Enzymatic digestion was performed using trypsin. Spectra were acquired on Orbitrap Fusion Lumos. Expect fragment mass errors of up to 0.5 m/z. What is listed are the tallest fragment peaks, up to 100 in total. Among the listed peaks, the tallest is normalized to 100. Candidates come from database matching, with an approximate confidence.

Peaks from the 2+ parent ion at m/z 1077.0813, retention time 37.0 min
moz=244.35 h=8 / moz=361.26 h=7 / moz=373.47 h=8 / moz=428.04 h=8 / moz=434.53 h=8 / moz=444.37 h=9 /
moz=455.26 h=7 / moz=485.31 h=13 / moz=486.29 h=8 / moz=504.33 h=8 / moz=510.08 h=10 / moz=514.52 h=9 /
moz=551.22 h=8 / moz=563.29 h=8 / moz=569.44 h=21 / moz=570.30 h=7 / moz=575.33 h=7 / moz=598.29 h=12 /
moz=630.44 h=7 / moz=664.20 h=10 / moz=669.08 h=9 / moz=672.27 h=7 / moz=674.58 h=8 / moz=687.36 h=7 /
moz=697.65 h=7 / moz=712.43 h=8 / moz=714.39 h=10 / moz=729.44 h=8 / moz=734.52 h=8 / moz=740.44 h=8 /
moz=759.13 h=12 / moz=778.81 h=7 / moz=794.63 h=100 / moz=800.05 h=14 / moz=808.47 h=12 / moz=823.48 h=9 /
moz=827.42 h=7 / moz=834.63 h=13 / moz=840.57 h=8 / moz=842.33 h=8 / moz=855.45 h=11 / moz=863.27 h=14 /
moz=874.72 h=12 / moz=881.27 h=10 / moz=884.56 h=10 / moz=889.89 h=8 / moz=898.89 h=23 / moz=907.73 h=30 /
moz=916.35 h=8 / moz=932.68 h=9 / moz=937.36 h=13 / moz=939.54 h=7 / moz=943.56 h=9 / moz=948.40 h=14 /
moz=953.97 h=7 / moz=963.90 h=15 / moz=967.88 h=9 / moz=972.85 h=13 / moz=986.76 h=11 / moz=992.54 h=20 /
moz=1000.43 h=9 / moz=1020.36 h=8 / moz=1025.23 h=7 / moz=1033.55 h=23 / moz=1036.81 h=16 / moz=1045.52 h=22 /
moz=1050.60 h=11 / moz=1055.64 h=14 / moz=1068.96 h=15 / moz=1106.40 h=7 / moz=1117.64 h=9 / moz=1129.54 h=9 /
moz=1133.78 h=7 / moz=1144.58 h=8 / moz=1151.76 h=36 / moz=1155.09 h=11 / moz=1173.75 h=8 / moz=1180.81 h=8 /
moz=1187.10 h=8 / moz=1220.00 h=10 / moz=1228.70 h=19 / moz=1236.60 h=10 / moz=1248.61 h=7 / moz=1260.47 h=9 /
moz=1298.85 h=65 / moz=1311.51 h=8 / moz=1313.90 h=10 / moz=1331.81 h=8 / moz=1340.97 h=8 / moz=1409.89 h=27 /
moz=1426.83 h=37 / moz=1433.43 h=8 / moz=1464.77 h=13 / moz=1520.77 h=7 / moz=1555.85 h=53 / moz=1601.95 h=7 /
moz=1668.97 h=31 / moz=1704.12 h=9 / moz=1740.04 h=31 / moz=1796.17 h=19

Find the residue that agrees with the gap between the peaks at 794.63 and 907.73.
Delta = 113.10; match: leucine or isoleucine (L/I) (residue mass 113.08).

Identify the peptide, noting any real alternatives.
GINEALEQFDEIPKPVVVR
ID confidence: confident, 99%

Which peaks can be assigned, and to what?
y3+ at 373.47; y5+ at 569.44; y6+ at 697.65; y7+ at 794.63; y8+ at 907.73; y9+ at 1036.81; y10+ at 1151.76; y11+ at 1298.85; y12+ at 1426.83; y13+ at 1555.85; y14+ at 1668.97; y15+ at 1740.04; b5+ at 485.31; b6+ at 598.29; b8+ at 855.45; b10+ at 1117.64; y9-H2O++ at 510.08; y10-H2O+ at 1133.78; y12-NH3+ at 1409.89; b11-H2O+ at 1228.70; a8+ at 827.42; a12+ at 1331.81

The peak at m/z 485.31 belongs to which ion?
m/z 485.31 is labelled b5+, which refers to the first 5 residues (GINEA), charge 1+.

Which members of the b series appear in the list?
b5, b6, b8 and b10.

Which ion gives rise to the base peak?
m/z 794.63 is labelled y7+, which refers to the last 7 residues (PKPVVVR), charge 1+.